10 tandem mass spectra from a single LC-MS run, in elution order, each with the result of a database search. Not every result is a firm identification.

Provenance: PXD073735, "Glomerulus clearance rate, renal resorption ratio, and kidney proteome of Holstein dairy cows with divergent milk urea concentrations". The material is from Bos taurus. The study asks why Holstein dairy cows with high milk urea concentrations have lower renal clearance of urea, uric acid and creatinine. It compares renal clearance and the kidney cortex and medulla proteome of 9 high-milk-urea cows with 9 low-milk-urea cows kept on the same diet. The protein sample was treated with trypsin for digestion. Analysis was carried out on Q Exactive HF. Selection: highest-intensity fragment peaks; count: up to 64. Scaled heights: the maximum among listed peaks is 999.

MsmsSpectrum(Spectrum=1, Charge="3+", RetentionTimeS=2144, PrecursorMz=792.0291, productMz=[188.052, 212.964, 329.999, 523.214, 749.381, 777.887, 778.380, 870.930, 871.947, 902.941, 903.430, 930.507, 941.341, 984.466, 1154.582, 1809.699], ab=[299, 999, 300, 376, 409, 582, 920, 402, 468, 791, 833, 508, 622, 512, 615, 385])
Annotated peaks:
  930.507 y9
  1154.582 y11
  749.381 y14²⁺
  777.887 y15²⁺
  902.941 y17²⁺
  984.466 y18²⁺
Proposed sequence: SGSSSYSYGPM(+15.99)VSHTSVTNVGPR selected as M+1
Match probability: 85%
Lower-ranked matches: anything else (prob. 15%)

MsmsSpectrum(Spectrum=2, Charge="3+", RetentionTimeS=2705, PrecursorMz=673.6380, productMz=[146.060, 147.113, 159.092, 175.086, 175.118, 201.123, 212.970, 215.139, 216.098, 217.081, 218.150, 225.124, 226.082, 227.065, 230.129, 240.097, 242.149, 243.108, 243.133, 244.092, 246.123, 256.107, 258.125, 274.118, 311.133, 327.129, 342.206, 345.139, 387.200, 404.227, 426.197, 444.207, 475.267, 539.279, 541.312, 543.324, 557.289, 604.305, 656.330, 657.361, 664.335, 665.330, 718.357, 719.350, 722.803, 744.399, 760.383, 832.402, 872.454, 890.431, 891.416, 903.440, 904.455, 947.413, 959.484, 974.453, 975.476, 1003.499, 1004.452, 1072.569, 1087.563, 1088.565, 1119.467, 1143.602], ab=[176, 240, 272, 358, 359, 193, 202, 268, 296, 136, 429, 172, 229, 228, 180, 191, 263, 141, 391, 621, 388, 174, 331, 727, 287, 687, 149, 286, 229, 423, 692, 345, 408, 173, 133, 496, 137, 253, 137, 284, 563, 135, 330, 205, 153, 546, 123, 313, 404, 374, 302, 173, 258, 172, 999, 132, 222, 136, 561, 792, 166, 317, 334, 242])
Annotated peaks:
  147.113 y1
  218.150 y2
  404.227 y3
  475.267 y4
  604.305 y5
  718.357 y6
  832.402 y7
  947.413 y8
  1004.452 y9
  1119.467 y10
  244.092 b2
  345.139 b3
  444.207 b4
  557.289 b5
  201.123 y2-NH3
  387.200 y3-NH3
  722.803 y13-H2O²⁺
  226.082 b2-H2O
  227.065 b2-NH3
  327.129 b3-H2O
  426.197 b4-H2O
  539.279 b5-H2O
  216.098 a2
  159.092 W immonium
Proposed sequence: DQTVIQNTDGN(+0.98)NNEAWAK
Match probability: 80%
Lower-ranked matches: DQTVIQNTDGNN(+0.98)NEAWAK (prob. 15%)

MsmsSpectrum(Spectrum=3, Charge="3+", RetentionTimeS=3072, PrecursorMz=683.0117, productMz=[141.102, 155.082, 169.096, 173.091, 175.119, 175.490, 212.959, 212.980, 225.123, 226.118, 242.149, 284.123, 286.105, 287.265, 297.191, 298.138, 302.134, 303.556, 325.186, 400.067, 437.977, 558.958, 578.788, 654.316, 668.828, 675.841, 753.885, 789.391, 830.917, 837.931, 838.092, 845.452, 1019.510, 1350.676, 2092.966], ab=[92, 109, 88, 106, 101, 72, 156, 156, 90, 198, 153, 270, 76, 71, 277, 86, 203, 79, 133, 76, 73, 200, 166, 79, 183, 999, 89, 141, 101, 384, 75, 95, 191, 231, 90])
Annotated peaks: no ion series assigned
Proposed sequence: no confident match

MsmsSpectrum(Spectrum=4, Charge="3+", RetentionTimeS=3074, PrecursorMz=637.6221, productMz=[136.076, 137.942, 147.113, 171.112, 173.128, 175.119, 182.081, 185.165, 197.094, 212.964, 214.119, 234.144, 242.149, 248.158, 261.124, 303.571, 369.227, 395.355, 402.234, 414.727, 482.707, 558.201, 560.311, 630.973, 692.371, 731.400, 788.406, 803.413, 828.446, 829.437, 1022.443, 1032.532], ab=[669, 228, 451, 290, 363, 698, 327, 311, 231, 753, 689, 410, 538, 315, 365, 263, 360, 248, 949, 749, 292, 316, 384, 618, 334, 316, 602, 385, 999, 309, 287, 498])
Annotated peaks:
  147.113 y1
  248.158 y2
  402.234 y4
  731.400 y7
  828.446 y8
  414.727 y8²⁺
Proposed sequence: SC(+71.04)GSSTPDEFPTDIPGTK selected as M+1
Match probability: 90%

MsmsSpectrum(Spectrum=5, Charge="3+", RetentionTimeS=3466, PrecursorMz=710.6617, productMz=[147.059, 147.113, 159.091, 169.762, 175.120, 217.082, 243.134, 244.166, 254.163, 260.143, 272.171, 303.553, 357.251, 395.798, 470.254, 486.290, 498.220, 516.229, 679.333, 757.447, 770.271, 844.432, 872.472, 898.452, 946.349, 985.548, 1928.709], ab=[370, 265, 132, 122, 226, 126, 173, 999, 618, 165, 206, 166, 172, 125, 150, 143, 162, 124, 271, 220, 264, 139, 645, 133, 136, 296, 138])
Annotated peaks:
  147.113 y1
  244.166 y2
  357.251 y3
  486.290 y4
  757.447 y7
  872.472 y8
  985.548 y9
  770.271 b6
  147.059 a1
  243.134 int IE
Proposed sequence: C(+71.04)SYTEDAQC(+71.04)IDGTIEIPK selected as M+2
Match probability: 90%

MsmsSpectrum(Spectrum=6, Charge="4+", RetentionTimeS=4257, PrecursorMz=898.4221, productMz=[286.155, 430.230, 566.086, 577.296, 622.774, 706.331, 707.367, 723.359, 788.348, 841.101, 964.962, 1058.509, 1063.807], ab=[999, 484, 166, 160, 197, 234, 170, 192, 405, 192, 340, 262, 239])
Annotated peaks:
  430.230 y4
  577.296 y5
  706.331 y6
  964.962 y18²⁺
  286.155 b2
  1058.509 y11-NH3
Proposed sequence: VWVPNTNFDDATNWSQNRPPC(+71.04)AGAAVEFPADK selected as M+2
Match probability: 50%
Lower-ranked matches: anything else (prob. 50%)

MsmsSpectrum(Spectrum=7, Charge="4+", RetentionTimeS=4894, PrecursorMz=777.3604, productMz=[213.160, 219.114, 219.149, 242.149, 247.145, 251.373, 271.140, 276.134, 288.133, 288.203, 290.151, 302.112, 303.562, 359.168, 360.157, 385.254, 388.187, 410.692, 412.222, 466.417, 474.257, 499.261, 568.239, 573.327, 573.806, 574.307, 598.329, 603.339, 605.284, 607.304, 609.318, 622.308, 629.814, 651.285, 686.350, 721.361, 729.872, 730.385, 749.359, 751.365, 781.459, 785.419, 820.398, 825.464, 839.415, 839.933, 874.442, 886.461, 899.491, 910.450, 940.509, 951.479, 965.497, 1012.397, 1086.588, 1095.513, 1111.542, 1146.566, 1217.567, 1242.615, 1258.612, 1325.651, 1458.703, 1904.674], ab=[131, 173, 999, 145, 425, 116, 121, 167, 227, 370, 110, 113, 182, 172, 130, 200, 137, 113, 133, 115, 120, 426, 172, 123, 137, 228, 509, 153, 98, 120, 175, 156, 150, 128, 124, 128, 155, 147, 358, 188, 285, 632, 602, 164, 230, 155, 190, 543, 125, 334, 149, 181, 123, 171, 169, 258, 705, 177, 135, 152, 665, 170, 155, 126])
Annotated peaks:
  499.261 y5
  598.329 y6
  825.464 y8
  1111.542 y11
  1258.612 y12
  629.814 y12²⁺
  686.350 y13²⁺
  729.872 y14²⁺
  874.442 y17²⁺
  247.145 b2
  1012.397 b11
  721.361 y14-NH3²⁺
  219.149 a2
  290.151 int AAF
Proposed sequence: FVSDGSGTGM(+15.99)GFQ(+0.98)AAFASIFGNDNIVGTHGK
Match probability: 50%
Lower-ranked matches: FVSDGSGTGM(+15.99)GFQAAFASIFGNDNIVGTHGK selected as M+1 (prob. 40%)

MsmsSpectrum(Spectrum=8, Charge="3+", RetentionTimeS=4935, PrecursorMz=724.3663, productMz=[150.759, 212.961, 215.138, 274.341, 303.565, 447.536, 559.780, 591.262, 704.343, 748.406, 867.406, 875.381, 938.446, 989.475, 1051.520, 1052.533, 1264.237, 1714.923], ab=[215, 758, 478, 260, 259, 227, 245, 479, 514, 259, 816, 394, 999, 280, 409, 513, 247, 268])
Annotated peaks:
  591.262 y5
  704.343 y6
  867.406 y7
  938.446 y8
  1051.520 y9
  875.381 b9-H2O
  1052.533 y9+i
Proposed sequence: FGISANDTSILIAYIEEGEK selected as M+1
Match probability: 80%
Lower-ranked matches: FGISAN(+0.98)DTSILIAYIEEGEK (prob. 10%)

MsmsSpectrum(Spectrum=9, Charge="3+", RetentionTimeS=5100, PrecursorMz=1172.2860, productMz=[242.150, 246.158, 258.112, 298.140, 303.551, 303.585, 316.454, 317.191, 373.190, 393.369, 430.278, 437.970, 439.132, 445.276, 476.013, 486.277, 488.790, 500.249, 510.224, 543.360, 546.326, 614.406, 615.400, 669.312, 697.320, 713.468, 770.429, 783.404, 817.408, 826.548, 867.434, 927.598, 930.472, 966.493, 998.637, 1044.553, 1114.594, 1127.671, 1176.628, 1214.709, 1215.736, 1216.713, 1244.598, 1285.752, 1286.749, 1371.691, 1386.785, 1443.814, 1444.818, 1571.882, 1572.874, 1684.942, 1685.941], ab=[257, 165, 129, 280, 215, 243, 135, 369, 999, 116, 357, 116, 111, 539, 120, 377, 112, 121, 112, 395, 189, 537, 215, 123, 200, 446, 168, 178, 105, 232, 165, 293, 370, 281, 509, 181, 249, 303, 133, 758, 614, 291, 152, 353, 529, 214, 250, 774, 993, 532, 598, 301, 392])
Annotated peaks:
  246.158 y2
  317.191 y3
  430.278 y4
  543.360 y5
  614.406 y6
  713.468 y7
  826.548 y8
  927.598 y9
  998.637 y10
  1127.671 y11
  1214.709 y12
  1285.752 y13
  1386.785 y14
  1443.814 y15
  1571.882 y16
  1684.942 y17
  373.190 b3
  486.277 b4
  783.404 b7
  930.472 b8
  1114.594 b10
  1371.691 b13
  242.150 int LQ
  298.140 int PEA
  1286.749 y13+i
  1444.818 y15+i
  1572.874 y16+i
  1685.941 y17+i
Proposed sequence: MLQLPEAFLAGEAGEGGGVIQGTASEATLVALLAAR selected as M+3
Match probability: 70%
Lower-ranked matches: MLQLPEAFLAGEAGEGGGVIQ(+0.98)GTASEATLVALLAAR selected as M+2 (prob. 25%)

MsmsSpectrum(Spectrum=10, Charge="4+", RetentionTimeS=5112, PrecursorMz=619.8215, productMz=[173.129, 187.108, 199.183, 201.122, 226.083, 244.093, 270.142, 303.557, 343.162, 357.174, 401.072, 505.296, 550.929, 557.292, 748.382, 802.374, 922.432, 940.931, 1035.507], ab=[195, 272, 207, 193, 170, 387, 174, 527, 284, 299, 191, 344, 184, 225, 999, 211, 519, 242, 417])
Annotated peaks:
  505.296 y5
  748.382 y8
  922.432 y9
  1035.507 y10
  187.108 b2
  557.292 b5
  173.129 int SI-CO
  201.122 int SI
  226.083 int NE-H2O
  244.093 int NE
  343.162 int VNE
  357.174 int VEQ
Proposed sequence: SVEQLTDVLVNEILC(+71.04)GADGTSIK selected as M+1
Match probability: 85%
Lower-ranked matches: anything else (prob. 15%)